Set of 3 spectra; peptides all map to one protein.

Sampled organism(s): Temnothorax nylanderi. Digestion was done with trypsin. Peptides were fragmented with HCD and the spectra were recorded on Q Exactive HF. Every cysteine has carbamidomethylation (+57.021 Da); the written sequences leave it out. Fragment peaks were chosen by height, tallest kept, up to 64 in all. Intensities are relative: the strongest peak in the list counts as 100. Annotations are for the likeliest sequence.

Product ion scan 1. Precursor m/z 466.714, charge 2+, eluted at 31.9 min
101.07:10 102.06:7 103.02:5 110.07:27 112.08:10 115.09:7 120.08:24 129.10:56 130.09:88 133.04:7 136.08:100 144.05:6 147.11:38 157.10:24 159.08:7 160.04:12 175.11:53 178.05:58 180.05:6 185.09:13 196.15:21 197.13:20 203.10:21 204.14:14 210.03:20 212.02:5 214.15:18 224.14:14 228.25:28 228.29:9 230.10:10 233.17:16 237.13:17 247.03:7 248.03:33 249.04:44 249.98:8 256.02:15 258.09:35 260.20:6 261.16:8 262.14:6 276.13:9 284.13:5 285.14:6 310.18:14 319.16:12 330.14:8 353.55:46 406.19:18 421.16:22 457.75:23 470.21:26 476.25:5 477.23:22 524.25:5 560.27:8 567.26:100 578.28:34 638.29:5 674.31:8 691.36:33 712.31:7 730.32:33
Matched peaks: 136.08 [imm(Y)] | 567.26 [y4+] | 130.09 [y1-NH3+] | 129.10 [y1-H2O+] | 175.11 [a2+] | 147.11 [y1+] | 730.32 [y5+] | 470.21 [y3+] | 421.16 [int. YPC] | 203.10 [b2+] | 310.18 [y2+] | 185.09 [b2-H2O+] | 133.04 [imm(C(cam))] | 284.13 [y4++]
Sequences that fit: {"TTYPCYK": "almost certain, 99%"}
Apparently also in the isolation window: QLLTASGDK (2+, m/z 466.76): 262.14 [y2+] | 319.16 [y3+] | 406.19 [y4+] | 477.23 [y5+] | 578.28 [y6+] | 691.36 [y7+]

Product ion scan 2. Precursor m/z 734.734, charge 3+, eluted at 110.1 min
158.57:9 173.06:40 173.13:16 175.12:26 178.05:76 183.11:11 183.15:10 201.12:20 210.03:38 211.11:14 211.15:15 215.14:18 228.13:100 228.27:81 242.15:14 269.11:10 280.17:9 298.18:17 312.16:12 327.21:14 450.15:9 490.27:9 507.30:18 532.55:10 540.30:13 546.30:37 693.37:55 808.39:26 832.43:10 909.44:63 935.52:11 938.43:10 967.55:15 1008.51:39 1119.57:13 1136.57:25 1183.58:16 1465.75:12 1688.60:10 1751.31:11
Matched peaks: 228.13 [b2+] | 909.44 [y8+] | 693.37 [y6+] | 1008.51 [y9+] | 546.30 [y5+] | 175.12 [y1+] | 808.39 [y7+] | 1136.57 [y10+] | 201.12 [int. LS] | 298.18 [int. PLS] | 173.13 [int. LS-CO] | 211.15 [int. PL] | 327.21 [b3+] | 242.15 [int. LQ] | 211.11 [b2-NH3+] | 540.30 [int. PLSLE] | 183.11 [int. LS-H2O] | 935.52 [b9-H2O+] | 183.15 [int. PL-CO] | 280.17 [int. PLS-H2O]
Sequences that fit: {"INVPLSLESLQVTDFGTNVR": "almost certain, 99%"}

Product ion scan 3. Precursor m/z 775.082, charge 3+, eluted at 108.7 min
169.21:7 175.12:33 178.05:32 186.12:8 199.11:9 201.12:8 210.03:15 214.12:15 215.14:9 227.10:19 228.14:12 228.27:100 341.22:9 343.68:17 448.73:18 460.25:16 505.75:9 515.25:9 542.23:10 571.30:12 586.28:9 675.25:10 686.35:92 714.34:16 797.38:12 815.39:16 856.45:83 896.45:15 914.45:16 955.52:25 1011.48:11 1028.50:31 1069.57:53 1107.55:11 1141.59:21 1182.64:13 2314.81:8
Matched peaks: 686.35 [y6+] | 856.45 [y8+] | 1069.57 [y10+] | 175.12 [y1+] | 1028.50 [b10+] | 955.52 [y9+] | 1141.59 [b11+] | 227.10 [int. PE] | 343.68 [y6++] | 460.25 [y4+] | 914.45 [b9+] | 815.39 [b8+] | 714.34 [b7+] | 214.12 [int. VN] | 896.45 [b9-H2O+] | 1182.64 [y11+] | 228.14 [int. NL] | 797.38 [b8-H2O+] | 1011.48 [b10-NH3+] | 586.28 [b6+] | 199.11 [int. PE-CO] | 201.12 [int. TV] | 186.12 [int. VN-CO]
Sequences that fit: {"SPSSNLQTVNILNVGLPELGDR": "highly likely, 95%"}

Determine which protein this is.
Uncharacterized protein LOC112459757 isoform X1 (LOC112459757, A0A6J1QGM3, Temnothorax curvispinosus).

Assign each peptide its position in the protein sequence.
TTYPCYK (606-612), INVPLSLESLQVTDFGTNVR (778-797), SPSSNLQTVNILNVGLPELGDR (920-941).

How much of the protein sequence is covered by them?
That is 49 of 1420 residues, so 3%.